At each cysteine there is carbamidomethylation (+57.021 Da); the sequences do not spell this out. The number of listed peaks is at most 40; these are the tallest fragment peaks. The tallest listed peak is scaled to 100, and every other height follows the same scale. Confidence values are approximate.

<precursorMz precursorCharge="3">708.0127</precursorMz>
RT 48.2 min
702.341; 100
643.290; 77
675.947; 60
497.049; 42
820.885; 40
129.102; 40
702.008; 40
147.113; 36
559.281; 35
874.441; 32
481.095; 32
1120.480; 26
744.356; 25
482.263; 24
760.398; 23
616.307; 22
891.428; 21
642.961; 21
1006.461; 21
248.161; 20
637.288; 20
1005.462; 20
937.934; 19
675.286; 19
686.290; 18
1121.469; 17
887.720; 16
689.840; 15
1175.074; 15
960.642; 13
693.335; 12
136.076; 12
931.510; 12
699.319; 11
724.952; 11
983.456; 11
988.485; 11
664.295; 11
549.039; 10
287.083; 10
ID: RPIETYNKDNFFDYATK (confidence 99%)
Mods: none; Elemental formula: C97H140N24O30; Monoisotopic mass: 2121.0167 Da; Precursor mass error: -0.2 ppm; Share of listed intensity explained: 57%; Bonds covered: 10 of 16; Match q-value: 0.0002; Neutral mass: 2121.016 Da; Residues the ladder does not order: P2-Y6, F12-D13, Y14-A15
Peak identities: y1-H2O 129.102; Imm-Y 136.076; y1 147.113; y2 248.161; y4 482.263; b9 2+ 559.281; b10 2+ 616.307; b11 2+ 689.840; p-H2O 3+ 702.008; p-NH3 3+ 702.341; y6 744.356; b6 760.398; b13 2+ 820.885; b7 874.441; y7 891.428; b15 2+ 937.934; y16 2+ 983.456; y8 1005.462; y8 isotope 1006.461; y9 1120.480

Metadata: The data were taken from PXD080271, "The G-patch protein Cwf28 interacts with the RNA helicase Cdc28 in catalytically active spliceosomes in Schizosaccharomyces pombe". Organism(s): Schizosaccharomyces pombe. The sample: strain: h- cwf28-TAP::KanMX4; genotype: Cwf28 C-terminally TAP-tagged; material: tandem affinity purification eluate from cells; treatment: bait: Cwf28-TAP; medium: YE + 5S, 32 °C; extract: tandem affinity purification, tryptic digest. Proteins were cut into peptides with trypsin. MS instrument: LTQ Orbitrap Elite | fragmentation: HCD.